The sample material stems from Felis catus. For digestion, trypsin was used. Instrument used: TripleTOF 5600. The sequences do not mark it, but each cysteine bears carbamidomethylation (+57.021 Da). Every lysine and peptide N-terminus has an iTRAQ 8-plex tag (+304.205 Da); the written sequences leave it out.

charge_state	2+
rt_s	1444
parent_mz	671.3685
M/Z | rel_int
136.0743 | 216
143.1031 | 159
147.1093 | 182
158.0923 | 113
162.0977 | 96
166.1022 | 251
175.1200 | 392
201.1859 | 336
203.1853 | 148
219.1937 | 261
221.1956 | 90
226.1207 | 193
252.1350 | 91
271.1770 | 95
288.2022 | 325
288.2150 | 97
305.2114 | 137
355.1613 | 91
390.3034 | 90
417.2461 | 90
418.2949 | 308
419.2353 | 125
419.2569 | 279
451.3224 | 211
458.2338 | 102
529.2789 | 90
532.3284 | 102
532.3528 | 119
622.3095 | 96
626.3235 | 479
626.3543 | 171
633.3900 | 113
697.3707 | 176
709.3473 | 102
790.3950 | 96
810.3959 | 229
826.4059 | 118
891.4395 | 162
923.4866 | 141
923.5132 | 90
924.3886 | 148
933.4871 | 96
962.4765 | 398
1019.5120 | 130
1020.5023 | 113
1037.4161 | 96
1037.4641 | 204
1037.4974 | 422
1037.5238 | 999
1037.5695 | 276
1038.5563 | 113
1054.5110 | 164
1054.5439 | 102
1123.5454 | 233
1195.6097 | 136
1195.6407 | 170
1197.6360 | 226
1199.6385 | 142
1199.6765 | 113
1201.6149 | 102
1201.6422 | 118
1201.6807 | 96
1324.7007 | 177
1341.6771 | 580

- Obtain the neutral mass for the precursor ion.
  1340.722 Da, calculated as (m/z − 1.00728) × 2.

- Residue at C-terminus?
  Arginine, R.

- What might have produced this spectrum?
  NITYEELR
Est. probability: 99%

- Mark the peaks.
  1037.4974: b6-NH3+, 175.1200: y1+, 288.2022: y2+, 419.2569: b1+, 810.3959: y6+, 136.0743: immonium Y, 923.4866: y7+, 305.2114: whole tag, 158.0923: y1-NH3+, 633.3900: b3+, 1054.5439: b6+, 709.3473: y5+, 271.1770: y2-NH3+, 417.2461: y3+